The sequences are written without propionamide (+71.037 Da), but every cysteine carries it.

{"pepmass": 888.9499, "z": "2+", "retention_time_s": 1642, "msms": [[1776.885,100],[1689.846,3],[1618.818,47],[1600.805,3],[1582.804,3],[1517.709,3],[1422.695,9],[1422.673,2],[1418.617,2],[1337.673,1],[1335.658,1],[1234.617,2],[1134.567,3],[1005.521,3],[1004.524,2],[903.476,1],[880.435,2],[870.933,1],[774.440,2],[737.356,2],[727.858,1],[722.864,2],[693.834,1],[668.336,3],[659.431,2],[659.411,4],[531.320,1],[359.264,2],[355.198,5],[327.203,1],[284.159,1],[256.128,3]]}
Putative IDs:
* SAPVSTTETEDKGDVIK - very strong
Calculated mass: 1775.8789 Da | Mass error: +3.6 ppm | Explained intensity: 92% | Bonds covered: 13 of 16 | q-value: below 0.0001 | Source protein: Intermembrane lipid transfer protein VPS13A (VPS13A, Q96RL7) | Location: 1021-1037 | Organism: Homo sapiens | Measured neutral mass: 1775.885 Da | Order not fixed by the main ion series: T7-E8, G13-D14, I16-K17
Annotation:
mz,ion
256.128,b3+
284.159,int PVS
327.203,a4+
355.198,b4+
359.264,y3+
531.320,y5+
659.411,y6+
668.336,y12++
774.440,y7+
880.435,precursor-NH3++
903.476,y8+
1004.524,y9+
1005.521,y9+ isotope
1234.617,y11+
1335.658,y12+
1418.617,b14+
1422.695,y13+
1517.709,b15+
1600.805,y15-H2O+
1618.818,y15+
1689.846,y16+
1776.885,precursor+

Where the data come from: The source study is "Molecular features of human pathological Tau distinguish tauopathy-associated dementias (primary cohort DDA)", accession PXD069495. The sample originates from Homo sapiens. Sample details: material: cerebral cortex; clinical group: chronic traumatic encephalopathy; extract: sarkosyl-insoluble fraction. Peptides were produced with trypsin as the protease. Mass spectrometer: timsTOF Pro.